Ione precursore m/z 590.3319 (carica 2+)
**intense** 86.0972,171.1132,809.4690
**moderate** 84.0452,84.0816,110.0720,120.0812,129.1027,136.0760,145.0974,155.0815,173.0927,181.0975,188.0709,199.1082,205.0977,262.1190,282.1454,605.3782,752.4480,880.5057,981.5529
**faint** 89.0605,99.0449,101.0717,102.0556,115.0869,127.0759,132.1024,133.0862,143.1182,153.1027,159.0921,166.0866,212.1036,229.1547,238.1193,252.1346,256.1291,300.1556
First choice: TPTAGFGIRIF - confident
Mods: none | Formula: C56H86N14O14 | Matched intensity: 70% | Cleavages seen: 6 of 10 | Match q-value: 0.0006 | Taxon: Nitrospira moscoviensis | Precursor neutral mass: 1178.649 Da | Residues whose order the peaks leave open: T1-P2, G7-I10
Peak assignments: 86.0972 = imm(L/I), 120.0812 = imm(F), 145.0974 = internal TA-CO, 155.0815 = internal TA-H2O, 166.0866 = y1+, 171.1132 = a2+, 173.0927 = internal TA, 181.0975 = b2-H2O+, 199.1082 = b2+, 205.0977 = internal GF, 262.1190 = internal GFG, 282.1454 = b3-H2O+, 300.1556 = b3+, 605.3782 = y5+, 752.4480 = y6+, 809.4690 = y7+, 880.5057 = y8+, 981.5529 = y9+

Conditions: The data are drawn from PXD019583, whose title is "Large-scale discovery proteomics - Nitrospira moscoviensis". The sample comes from Nitrospira moscoviensis. Experimental condition: strain: M-1; genome: NZ_CP011801.1; material: cells; medium: NOB mineral salts medium with nitrite; setting: membrane bioreactor, steady state; extract: membrane protein fraction (DDM solubilised). Protease: chymotrypsin. Measured on Q Exactive.